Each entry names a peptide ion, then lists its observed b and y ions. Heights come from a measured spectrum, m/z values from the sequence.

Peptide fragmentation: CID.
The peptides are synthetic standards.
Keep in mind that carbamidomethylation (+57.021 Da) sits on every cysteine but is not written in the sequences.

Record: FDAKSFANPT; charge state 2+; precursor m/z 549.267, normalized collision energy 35
217.118 = 53.0 (y2)
263.103 = 8.0 (b2)
331.161 = 11.0 (y3)
334.140 = 3.0 (b3)
384.190 = 2.0 (b7^2)
402.198 = 4.0 (y4)
418.219 = 1.0 (y8^2)
441.211 = 4.0 (b8^2)
462.235 = 4.0 (b4)
475.733 = 25.0 (y9^2)
489.738 = 76.0 (b9^2)
636.299 = 5.0 (y6)
696.335 = 8.0 (b6)
764.394 = 5.0 (y7)
767.372 = 22.0 (b7)
835.431 = 14.0 (y8)
881.415 = 100.0 (b8)
950.458 = 1.0 (y9)
978.468 = 4.0 (b9)

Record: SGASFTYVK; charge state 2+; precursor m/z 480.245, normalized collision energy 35
145.061 = 14.0 (b2)
147.113 = 8.0 (y1)
216.098 = 29.0 (b3)
246.181 = 7.0 (y2)
303.130 = 20.0 (b4)
408.219 = 21.0 (y7^2)
409.245 = 13.0 (y3)
436.729 = 2.0 (y8^2)
450.198 = 9.0 (b5)
510.292 = 34.0 (y4)
551.246 = 4.0 (b6)
657.361 = 62.0 (y5)
714.309 = 4.0 (b7)
744.393 = 100.0 (y6)
813.378 = 19.0 (b8)
815.430 = 43.0 (y7)
872.451 = 7.0 (y8)

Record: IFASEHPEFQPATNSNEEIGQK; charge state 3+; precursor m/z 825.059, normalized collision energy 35
261.160 = 4.0 (b2)
332.193 = 16.0 (y3)
343.169 = 2.0 (b6^2)
352.185 = 2.0 (y6^2)
391.695 = 2.0 (b7^2)
445.277 = 10.0 (y4)
452.722 = 4.0 (y8^2)
456.217 = 2.0 (b8^2)
509.744 = 4.0 (y9^2)
529.751 = 3.0 (b9^2)
548.271 = 4.0 (b5)
560.267 = 6.0 (y10^2)
574.320 = 10.0 (y5)
593.780 = 32.0 (b10^2)
595.786 = 5.0 (y11^2)
642.306 = 10.0 (b11^2)
644.312 = 100.0 (y12^2)
677.825 = 27.0 (b12^2)
685.330 = 14.0 (b6)
703.362 = 13.0 (y6)
708.342 = 13.0 (y13^2)
728.349 = 17.0 (b13^2)
781.876 = 48.0 (y14^2)
782.383 = 18.0 (b7)
785.370 = 18.0 (b14^2)
817.405 = 15.0 (y7)
846.397 = 5.0 (y15^2)
885.908 = 10.0 (b16^2)
894.924 = 10.0 (y16^2)
904.437 = 22.0 (y8)
911.426 = 7.0 (b8)
950.429 = 13.0 (b17^2)
963.453 = 4.0 (y17^2)
1014.950 = 12.0 (b18^2)
1018.480 = 33.0 (y9)
1027.974 = 6.0 (y18^2)
1058.494 = 14.0 (b9)
1071.490 = 38.0 (y19^2)
1100.003 = 10.0 (b20^2)
1107.009 = 51.0 (y20^2)
1119.528 = 34.0 (y10)
1164.032 = 17.0 (b21^2)
1180.543 = 9.0 (y21^2)
1186.553 = 81.0 (b10)
1190.565 = 4.0 (y11)
1283.605 = 2.0 (b11)
1287.618 = 27.0 (y12)
1354.643 = 9.0 (b12)
1415.676 = 1.0 (y13)

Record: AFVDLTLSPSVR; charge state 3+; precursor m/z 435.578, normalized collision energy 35
175.119 = 8.3 (y1)
219.113 = 51.2 (b2)
229.640 = 25.0 (y4^2)
273.156 = 50.0 (y5^2)
274.187 = 2.4 (y2)
318.181 = 9.5 (b3)
329.698 = 14.3 (y6^2)
361.219 = 4.8 (y3)
380.222 = 4.8 (y7^2)
458.272 = 100.0 (y4)
494.277 = 11.9 (y9^2)
543.811 = 88.1 (y10^2)
545.304 = 65.5 (y5)
546.292 = 20.2 (b5)
617.346 = 2.4 (y11^2)
647.340 = 16.7 (b6)
658.388 = 6.0 (y6)
759.436 = 1.2 (y7)
760.424 = 22.6 (b7)
847.456 = 4.8 (b8)

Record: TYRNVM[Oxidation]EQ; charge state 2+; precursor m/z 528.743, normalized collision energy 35
265.118 = 6.1 (b2)
276.119 = 22.4 (y2)
317.669 = 2.0 (b5^2)
391.187 = 2.0 (b6^2)
421.219 = 32.6 (b3)
423.154 = 38.8 (y3)
455.708 = 28.6 (b7^2)
478.219 = 4.1 (y7^2)
522.223 = 6.1 (y4)
535.262 = 2.0 (b4)
634.331 = 40.8 (b5)
636.266 = 22.4 (y5)
781.366 = 100.0 (b6)
792.367 = 44.9 (y6)
910.409 = 65.3 (b7)

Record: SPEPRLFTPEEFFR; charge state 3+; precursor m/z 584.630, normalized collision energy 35
185.092 = 4.0 (b2)
314.135 = 8.0 (b3)
322.187 = 2.0 (y2)
340.690 = 1.0 (b6^2)
364.174 = 2.0 (y5^2)
412.701 = 100.0 (y6^2)
414.224 = 7.0 (b7^2)
463.224 = 12.0 (y7^2)
464.748 = 30.0 (b8^2)
469.256 = 8.0 (y3)
513.274 = 1.0 (b9^2)
567.289 = 2.0 (b5)
598.298 = 15.0 (y4)
642.317 = 5.0 (b11^2)
680.373 = 2.0 (b6)
715.851 = 1.0 (b12^2)
719.878 = 78.0 (y11^2)
727.341 = 12.0 (y5)
784.399 = 37.0 (y12^2)
824.394 = 45.0 (y6)
827.441 = 8.0 (b7)
832.925 = 3.0 (y13^2)
925.441 = 4.0 (y7)
928.489 = 32.0 (b8)

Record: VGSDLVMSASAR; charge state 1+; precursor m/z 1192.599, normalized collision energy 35
472.240 = 2.0 (b5)
491.257 = 2.0 (y5)
571.309 = 2.0 (b6)
622.298 = 2.0 (y6)
721.366 = 2.0 (y7)
834.450 = 100.0 (y8)
949.477 = 4.0 (y9)
1018.487 = 1.0 (b11)
1036.509 = 3.0 (y10)

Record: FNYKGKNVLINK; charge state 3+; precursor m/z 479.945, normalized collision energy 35
147.113 = 13.9 (y1)
244.166 = 6.9 (y4^2)
261.156 = 15.3 (y2)
262.119 = 27.8 (b2)
293.700 = 4.2 (y5^2)
350.721 = 4.2 (y6^2)
369.700 = 6.9 (b6^2)
374.240 = 25.0 (y3)
414.769 = 8.3 (y7^2)
425.182 = 13.9 (b3)
426.722 = 15.3 (b7^2)
443.279 = 20.8 (y8^2)
487.324 = 44.4 (y4)
507.327 = 19.4 (y9^2)
532.798 = 6.9 (b9^2)
553.277 = 9.7 (b4)
586.392 = 26.4 (y5)
588.859 = 90.3 (y10^2)
589.340 = 95.8 (b10^2)
610.298 = 4.2 (b5)
645.880 = 100.0 (y11^2)
700.435 = 19.4 (y6)
738.393 = 15.3 (b6)
828.530 = 1.4 (y7)
885.552 = 8.3 (y8)
1013.647 = 1.4 (y9)

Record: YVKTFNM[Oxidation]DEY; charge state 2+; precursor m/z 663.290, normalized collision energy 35
263.139 = 31.0 (b2)
311.124 = 5.0 (y2)
377.200 = 4.0 (b6^2)
391.234 = 11.0 (b3)
426.151 = 6.0 (y3)
450.718 = 4.0 (b7^2)
492.282 = 9.0 (b4)
508.231 = 8.0 (b8^2)
532.224 = 5.0 (y8^2)
573.186 = 100.0 (y4)
581.758 = 4.0 (y9^2)
639.350 = 30.0 (b5)
687.229 = 25.0 (y5)
753.393 = 17.0 (b6)
834.297 = 8.0 (y6)
900.428 = 18.0 (b7)
935.345 = 53.0 (y7)
1015.455 = 22.0 (b8)
1063.440 = 87.0 (y8)
1144.498 = 39.0 (b9)
1162.509 = 3.0 (y9)

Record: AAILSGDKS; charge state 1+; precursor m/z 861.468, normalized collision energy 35
256.166 = 7.0 (b3)
349.172 = 3.0 (y3)
369.250 = 12.0 (b4)
406.193 = 13.0 (y4)
456.282 = 13.0 (b5)
493.225 = 42.0 (y5)
513.303 = 6.0 (b6)
606.309 = 45.0 (y6)
628.330 = 52.0 (b7)
719.393 = 35.0 (y7)
756.425 = 100.0 (b8)
790.430 = 4.0 (y8)

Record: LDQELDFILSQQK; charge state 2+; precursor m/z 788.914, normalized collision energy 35
275.171 = 3.0 (y2)
357.177 = 4.0 (b3)
403.230 = 13.0 (y3)
486.219 = 14.0 (b4)
489.766 = 2.0 (y8^2)
490.262 = 100.0 (y4)
599.304 = 18.0 (b5)
603.346 = 63.0 (y5)
674.859 = 17.0 (y11^2)
714.330 = 16.0 (b6)
716.430 = 25.0 (y6)
732.372 = 4.0 (y12^2)
861.399 = 18.0 (b7)
863.499 = 32.0 (y7)
974.483 = 45.0 (b8)
978.525 = 48.0 (y8)
1087.567 = 61.0 (b9)
1091.609 = 24.0 (y9)
1174.599 = 14.0 (b10)
1220.652 = 11.0 (y10)
1302.658 = 6.0 (b11)
1430.716 = 10.0 (b12)

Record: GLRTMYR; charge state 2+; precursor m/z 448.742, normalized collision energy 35
171.113 = 13.0 (b2)
175.119 = 66.0 (y1)
214.634 = 1.0 (b4^2)
285.639 = 3.0 (y4^2)
327.214 = 21.0 (b3)
338.182 = 19.0 (y2)
361.686 = 2.0 (b6^2)
363.689 = 16.0 (y5^2)
420.231 = 19.0 (y6^2)
428.262 = 17.0 (b4)
469.223 = 24.0 (y3)
559.302 = 39.0 (b5)
570.270 = 88.0 (y4)
722.365 = 100.0 (b6)
726.372 = 1.0 (y5)

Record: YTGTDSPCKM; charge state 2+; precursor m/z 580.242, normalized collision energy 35
265.118 = 28.0 (b2)
278.153 = 10.0 (y2)
322.140 = 2.0 (b3)
369.151 = 2.0 (y6^2)
419.675 = 2.0 (y7^2)
423.187 = 6.0 (b4)
438.184 = 5.0 (y3)
448.186 = 5.0 (y8^2)
498.710 = 9.0 (y9^2)
505.716 = 14.0 (b9^2)
535.237 = 36.0 (y4)
538.214 = 23.0 (b5)
622.269 = 31.0 (y5)
625.246 = 10.0 (b6)
722.299 = 3.0 (b7)
737.296 = 23.0 (y6)
838.343 = 10.0 (y7)
882.330 = 18.0 (b8)
895.365 = 100.0 (y8)
996.412 = 10.0 (y9)
1010.425 = 14.0 (b9)